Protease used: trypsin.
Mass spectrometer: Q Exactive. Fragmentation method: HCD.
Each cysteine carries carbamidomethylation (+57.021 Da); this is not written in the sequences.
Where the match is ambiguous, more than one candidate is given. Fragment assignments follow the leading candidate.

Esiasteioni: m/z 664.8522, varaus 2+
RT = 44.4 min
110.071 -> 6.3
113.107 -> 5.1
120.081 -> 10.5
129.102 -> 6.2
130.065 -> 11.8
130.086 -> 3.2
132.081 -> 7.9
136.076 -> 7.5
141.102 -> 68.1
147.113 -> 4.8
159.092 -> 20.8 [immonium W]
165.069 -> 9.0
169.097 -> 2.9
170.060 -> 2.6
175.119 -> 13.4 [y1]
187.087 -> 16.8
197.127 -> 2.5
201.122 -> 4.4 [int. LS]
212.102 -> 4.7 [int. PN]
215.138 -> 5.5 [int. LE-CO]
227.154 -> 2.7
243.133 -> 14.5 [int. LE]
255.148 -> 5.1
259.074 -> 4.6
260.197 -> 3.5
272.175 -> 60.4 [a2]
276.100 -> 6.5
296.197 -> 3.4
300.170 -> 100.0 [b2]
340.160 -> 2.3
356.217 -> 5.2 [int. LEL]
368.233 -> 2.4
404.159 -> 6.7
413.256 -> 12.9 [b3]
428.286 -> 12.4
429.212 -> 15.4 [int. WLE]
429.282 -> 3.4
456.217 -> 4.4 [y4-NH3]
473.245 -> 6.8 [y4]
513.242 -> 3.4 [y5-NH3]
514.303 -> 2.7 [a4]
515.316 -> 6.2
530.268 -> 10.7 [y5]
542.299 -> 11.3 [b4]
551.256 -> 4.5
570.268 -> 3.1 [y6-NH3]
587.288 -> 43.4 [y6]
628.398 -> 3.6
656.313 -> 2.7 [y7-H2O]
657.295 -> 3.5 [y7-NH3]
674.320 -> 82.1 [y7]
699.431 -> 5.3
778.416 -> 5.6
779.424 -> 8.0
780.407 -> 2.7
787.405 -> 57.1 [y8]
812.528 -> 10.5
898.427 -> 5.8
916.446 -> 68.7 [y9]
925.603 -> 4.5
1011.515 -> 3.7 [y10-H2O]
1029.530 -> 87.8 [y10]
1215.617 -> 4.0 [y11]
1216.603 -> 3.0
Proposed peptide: IWLELSGGPNSR [0.99]
Modifications: none; Precursor mass error: +1.1 ppm; Explained intensity: 70%; Cleavages seen: 9 of 11; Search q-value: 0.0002; Order not shown by the fragments: P9-S11